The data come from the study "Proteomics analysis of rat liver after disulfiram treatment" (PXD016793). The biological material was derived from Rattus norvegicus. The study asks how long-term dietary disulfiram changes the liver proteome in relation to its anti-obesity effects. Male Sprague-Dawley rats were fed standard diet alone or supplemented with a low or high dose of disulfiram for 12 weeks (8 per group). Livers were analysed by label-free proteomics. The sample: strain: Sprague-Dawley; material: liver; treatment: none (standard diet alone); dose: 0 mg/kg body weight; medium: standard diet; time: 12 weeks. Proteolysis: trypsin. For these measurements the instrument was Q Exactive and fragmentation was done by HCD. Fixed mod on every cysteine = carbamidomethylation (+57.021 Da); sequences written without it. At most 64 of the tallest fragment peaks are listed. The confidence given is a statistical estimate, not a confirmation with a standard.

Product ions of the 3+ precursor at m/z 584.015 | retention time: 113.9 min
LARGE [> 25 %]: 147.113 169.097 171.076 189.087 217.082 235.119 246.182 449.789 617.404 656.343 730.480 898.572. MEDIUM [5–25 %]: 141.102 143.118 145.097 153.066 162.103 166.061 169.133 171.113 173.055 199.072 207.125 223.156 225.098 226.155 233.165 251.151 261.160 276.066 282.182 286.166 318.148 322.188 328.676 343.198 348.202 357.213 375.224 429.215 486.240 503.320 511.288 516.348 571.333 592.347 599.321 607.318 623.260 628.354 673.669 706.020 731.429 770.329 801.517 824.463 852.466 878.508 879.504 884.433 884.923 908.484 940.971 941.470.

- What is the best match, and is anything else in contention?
  PAIM(ox)GIGPVPAITGALKK, confident, 99%

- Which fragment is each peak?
    147.113 y1
  516.348 y5
  617.404 y6
  730.480 y7
  801.517 y8
  898.572 y9
  449.789 y9++
  169.097 b2
  282.182 b3
  429.215 b4
  486.240 b5
  599.321 b6
  656.343 b7
  852.466 b9
  592.347 b7-CH4SO
  141.102 a2
  824.463 a9
  318.148 int. IM(ox)G
  343.198 int. AITG
  511.288 int. PAITGA